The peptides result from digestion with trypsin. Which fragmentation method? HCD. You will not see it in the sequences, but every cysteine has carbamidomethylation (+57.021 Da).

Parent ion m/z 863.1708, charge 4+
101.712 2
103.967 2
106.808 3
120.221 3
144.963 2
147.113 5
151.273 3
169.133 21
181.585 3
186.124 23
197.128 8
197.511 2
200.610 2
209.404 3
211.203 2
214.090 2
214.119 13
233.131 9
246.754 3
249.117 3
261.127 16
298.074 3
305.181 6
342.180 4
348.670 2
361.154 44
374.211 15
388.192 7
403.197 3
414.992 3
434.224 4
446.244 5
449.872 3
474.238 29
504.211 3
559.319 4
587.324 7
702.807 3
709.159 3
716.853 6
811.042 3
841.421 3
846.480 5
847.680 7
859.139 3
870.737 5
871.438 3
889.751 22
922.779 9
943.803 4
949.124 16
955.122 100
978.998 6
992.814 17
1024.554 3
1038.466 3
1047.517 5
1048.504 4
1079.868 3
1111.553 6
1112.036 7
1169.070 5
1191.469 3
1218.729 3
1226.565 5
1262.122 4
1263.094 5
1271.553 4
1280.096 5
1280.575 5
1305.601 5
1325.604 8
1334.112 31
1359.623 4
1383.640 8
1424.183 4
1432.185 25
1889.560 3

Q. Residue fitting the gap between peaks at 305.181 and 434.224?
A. Here the gap is 129.043, a match for glutamate (E) with its residue mass of 129.043.

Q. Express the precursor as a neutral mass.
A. The value is 3448.654 Da, the product of (m/z − 1.00728) and 4.

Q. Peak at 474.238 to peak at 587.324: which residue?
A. Between the peaks lies a gap of 113.086, matching leucine or isoleucine (L/I), for which the residue mass is 113.084.

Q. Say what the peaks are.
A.
147.113 → y1
169.133 → int PV-CO
186.124 → a2
197.128 → int PV
214.119 → b2
233.131 → int M[+15.9949]L-CO
261.127 → int M[+15.9949]L
305.181 → y3
361.154 → b3
374.211 → int M[+15.9949]LL
434.224 → y4
446.244 → a4
474.238 → b4
587.324 → b5
870.737 → y23 3+
871.438 → y14 2+
889.751 → y24 3+
922.779 → y25 3+
955.122 → y26 3+
978.998 → y16 2+
992.814 → y27 3+
1047.517 → y17 2+
1111.553 → y19 2+
1169.070 → y20 2+
1226.565 → y21 2+
1305.601 → y23 2+
1325.604 → y24-NH3 2+
1334.112 → y24 2+
1383.640 → y25 2+
1432.185 → y26 2+

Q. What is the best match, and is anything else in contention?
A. NVM[+15.9949]LLPVGSADDGAHSQNEKLNRYNYIEGTK
Confidence: firm